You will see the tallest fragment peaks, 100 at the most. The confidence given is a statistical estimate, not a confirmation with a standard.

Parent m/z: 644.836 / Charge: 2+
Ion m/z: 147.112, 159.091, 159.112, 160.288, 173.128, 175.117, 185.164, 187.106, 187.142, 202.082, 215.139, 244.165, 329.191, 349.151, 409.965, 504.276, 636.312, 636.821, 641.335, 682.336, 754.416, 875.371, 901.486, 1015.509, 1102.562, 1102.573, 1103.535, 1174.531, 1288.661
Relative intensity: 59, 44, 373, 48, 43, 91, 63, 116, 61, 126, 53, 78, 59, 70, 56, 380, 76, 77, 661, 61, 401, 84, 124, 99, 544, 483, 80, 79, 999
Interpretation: SVSNFLHSLER
Confidence in the match: 0.99
Formula: C56H89N17O18; Share of listed intensity explained: 72%; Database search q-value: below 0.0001
Ion assignments:
- y1, 175.117
- y4, 504.276
- y5, 641.335
- y6, 754.416
- y7, 901.486
- y9, 1102.562
- b2, 187.106
- a2, 159.112
- p-NH3 2+, 636.312
- p, 1288.661
- int. SN, 202.082
- int. SNF, 349.151

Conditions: Organism(s): Homo sapiens. Recorded for this sample: strain: HCT116; material: cells; treatment: doxorubicin and biotin; dose: doxorubicin 1 µM; biotin 50 µM; time: 24 h; medium: McCoy's 5A with dialyzed FBS; extract: streptavidin enrichment of biotinylated proteins. The peptides result from digestion with trypsin. MS/MS acquired on Q Exactive. Peaks come from MaxQuant's processed lists, in which most multiply charged fragments are given as 1+.